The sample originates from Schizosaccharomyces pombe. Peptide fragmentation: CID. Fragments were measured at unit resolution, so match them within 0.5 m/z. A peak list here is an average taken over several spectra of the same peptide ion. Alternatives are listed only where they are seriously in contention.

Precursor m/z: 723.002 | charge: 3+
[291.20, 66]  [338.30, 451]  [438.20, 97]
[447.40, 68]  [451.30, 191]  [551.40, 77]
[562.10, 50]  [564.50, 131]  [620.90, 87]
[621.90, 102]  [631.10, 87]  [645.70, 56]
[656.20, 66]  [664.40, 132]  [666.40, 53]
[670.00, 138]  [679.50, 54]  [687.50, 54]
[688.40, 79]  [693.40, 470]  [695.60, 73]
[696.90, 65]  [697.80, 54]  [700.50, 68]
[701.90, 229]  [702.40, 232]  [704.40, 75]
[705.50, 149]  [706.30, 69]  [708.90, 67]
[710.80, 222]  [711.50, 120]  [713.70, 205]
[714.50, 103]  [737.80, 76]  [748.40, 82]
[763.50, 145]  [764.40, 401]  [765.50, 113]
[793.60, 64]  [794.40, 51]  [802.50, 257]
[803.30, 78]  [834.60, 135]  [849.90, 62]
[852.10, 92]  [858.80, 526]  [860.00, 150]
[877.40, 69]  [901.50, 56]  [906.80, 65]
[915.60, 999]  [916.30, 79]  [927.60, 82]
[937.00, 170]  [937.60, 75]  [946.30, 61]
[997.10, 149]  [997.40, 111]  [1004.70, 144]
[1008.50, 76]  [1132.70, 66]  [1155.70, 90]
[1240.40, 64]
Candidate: FEAVDSVEDM[+15.9949]TYAELLYR [99%]
Elemental formula: C96H143N21O34S | Theoretical neutral mass: 2165.9827 Da | Intensity explained: 57% | Bonds covered: 11 of 17 | From protein: Fatty acid synthase subunit beta (fas1, Q9UUG0) | Location: 909-926 | Taxon: Schizosaccharomyces pombe
Assigned peaks:
[291.20, 66] [?]  [338.30, 451] [y2]  [438.20, 97] [?]
[447.40, 68] [b4]  [451.30, 191] [y3]  [551.40, 77] [?]
[562.10, 50] [?]  [564.50, 131] [y4]  [620.90, 87] [b11²⁺]
[621.90, 102] [?]  [631.10, 87] [?]  [645.70, 56] [?]
[656.20, 66] [?]  [664.40, 132] [?]  [666.40, 53] [?]
[670.00, 138] [?]  [679.50, 54] [?]  [687.50, 54] [?]
[688.40, 79] [?]  [693.40, 470] [y5]  [695.60, 73] [?]
[696.90, 65] [?]  [697.80, 54] [?]  [700.50, 68] [?]
[701.90, 229] [?]  [702.40, 232] [b12²⁺]  [704.40, 75] [?]
[705.50, 149] [?]  [706.30, 69] [?]  [708.90, 67] [?]
[710.80, 222] [y11²⁺]  [711.50, 120] [?]  [713.70, 205] [?]
[714.50, 103] [?]  [737.80, 76] [b13²⁺]  [748.40, 82] [b7]
[763.50, 145] [?]  [764.40, 401] [y6]  [765.50, 113] [y6 isotope]
[793.60, 64] [?]  [794.40, 51] [?]  [802.50, 257] [b14²⁺]
[803.30, 78] [?]  [834.60, 135] [?]  [849.90, 62] [b15-H2O²⁺]
[852.10, 92] [y14-H2O²⁺]  [858.80, 526] [b15²⁺]  [860.00, 150] [?]
[877.40, 69] [b8]  [901.50, 56] [?]  [906.80, 65] [?]
[915.60, 999] [b16²⁺]  [916.30, 79] [?]  [927.60, 82] [y7]
[937.00, 170] [y16-H2O²⁺]  [937.60, 75] [?]  [946.30, 61] [y16²⁺]
[997.10, 149] [b17²⁺]  [997.40, 111] [?]  [1004.70, 144] [?]
[1008.50, 76] [?]  [1132.70, 66] [?]  [1155.70, 90] [?]
[1240.40, 64] [b11]